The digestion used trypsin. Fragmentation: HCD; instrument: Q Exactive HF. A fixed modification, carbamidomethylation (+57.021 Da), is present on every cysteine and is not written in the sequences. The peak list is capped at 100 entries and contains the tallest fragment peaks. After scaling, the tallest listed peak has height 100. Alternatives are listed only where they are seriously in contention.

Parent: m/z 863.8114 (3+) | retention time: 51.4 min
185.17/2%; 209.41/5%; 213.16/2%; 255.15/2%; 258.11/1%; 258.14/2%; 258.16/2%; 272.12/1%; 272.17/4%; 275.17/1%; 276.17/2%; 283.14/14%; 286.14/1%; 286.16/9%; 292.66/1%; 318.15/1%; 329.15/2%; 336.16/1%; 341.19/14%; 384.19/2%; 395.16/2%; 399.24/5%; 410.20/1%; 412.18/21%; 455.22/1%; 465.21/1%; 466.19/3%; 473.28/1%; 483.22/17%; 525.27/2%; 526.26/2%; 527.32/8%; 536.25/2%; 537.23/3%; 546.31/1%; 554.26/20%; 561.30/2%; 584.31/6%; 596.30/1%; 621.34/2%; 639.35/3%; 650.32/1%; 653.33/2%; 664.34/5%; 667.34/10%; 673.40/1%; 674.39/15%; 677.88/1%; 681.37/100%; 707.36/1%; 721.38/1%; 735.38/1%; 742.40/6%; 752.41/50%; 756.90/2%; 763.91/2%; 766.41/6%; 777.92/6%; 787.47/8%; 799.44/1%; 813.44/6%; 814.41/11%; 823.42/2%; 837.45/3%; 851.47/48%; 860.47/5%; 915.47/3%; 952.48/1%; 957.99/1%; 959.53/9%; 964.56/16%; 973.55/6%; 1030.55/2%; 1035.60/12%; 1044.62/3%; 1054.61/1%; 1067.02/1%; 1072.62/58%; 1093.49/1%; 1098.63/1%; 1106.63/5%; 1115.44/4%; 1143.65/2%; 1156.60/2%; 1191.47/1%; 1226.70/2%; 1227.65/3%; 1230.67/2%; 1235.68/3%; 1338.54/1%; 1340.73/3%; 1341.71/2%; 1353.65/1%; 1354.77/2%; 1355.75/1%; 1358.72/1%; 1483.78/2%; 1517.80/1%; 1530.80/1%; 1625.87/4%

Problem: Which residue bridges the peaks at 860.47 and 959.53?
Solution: That is a gap of 99.06, so it matches valine (V) (residue mass 99.07).

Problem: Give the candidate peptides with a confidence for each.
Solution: VWIFKGEVIPGQEAAIVAPPSQPR
Assignment confidence: 0.99
Not ruled out: none close

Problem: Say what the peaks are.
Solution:
* 272.17 = y2
* 584.31 = y5
* 292.66 = y5^2
* 681.37 = y6
* 341.19 = y6^2
* 752.41 = y7
* 851.47 = y8
* 964.56 = y9
* 1035.60 = y10
* 1106.63 = y11
* 1235.68 = y12
* 1517.80 = y15
* 286.16 = b2
* 399.24 = b3
* 546.31 = b4
* 860.47 = b7
* 959.53 = b8
* 1072.62 = b9
* 1226.70 = b11
* 677.88 = b12^2
* 1483.78 = b13
* 742.40 = b13^2
* 777.92 = b14^2
* 1625.87 = b15
* 813.44 = b15^2
* 255.15 = y2-NH3
* 664.34 = y6-NH3
* 735.38 = y7-NH3
* 1054.61 = b9-H2O
* 258.16 = a2
* 1044.62 = a9
* 185.17 = int. VI-CO
* 213.16 = int. VI
* 258.11 = int. QE
* 272.12 = int. EAA
* 276.17 = int. FK
* 283.14 = int. PGQ
* 286.14 = int. GEV
* 329.15 = int. QEA
* 410.20 = int. PPSQ
* 412.18 = int. PGQE
* 483.22 = int. PGQEA
* 554.26 = int. PGQEAA

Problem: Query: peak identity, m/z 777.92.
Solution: m/z 777.92 is labelled b14^2, which refers to the first 14 residues (VWIFKGEVIPGQEA), charge 2+.